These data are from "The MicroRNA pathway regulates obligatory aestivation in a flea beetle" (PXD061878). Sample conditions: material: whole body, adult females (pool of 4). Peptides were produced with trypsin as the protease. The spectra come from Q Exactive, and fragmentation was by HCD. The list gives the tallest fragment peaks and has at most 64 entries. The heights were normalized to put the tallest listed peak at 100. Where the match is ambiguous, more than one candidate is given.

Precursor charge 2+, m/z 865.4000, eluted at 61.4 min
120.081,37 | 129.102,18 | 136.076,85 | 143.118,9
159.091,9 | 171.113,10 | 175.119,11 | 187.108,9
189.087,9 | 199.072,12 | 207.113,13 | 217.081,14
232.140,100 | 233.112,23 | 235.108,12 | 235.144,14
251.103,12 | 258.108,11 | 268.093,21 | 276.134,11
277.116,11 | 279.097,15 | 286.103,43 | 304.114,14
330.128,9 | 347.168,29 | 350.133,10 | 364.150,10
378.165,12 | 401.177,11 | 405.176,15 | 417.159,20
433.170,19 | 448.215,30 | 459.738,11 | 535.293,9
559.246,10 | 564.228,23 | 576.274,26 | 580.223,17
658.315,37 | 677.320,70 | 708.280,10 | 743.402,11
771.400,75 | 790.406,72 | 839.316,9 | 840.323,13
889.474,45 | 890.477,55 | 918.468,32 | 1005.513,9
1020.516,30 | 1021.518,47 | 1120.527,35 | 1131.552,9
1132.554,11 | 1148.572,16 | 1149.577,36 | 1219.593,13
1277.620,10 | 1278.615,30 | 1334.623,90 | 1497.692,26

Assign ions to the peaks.
1334.62 b12 | 136.08 imm Y | 771.40 b7 | 890.48 a8 | 120.08 imm F | 658.32 b6 | 1120.53 b10 | 918.47 b8 | 1497.69 b13 | 233.11 y2 | 417.16 SDVD internal | 1219.59 b11 | 378.17 y3-H2O | 401.18 b3 | 459.74 b8++ | 743.40 a7 | 350.13 FSD internal | 559.25 b5 | 330.13 DVD internal

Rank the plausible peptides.
REDGTVIFSDVDYVD
Confidence: almost certain, 99%

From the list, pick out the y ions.
y2.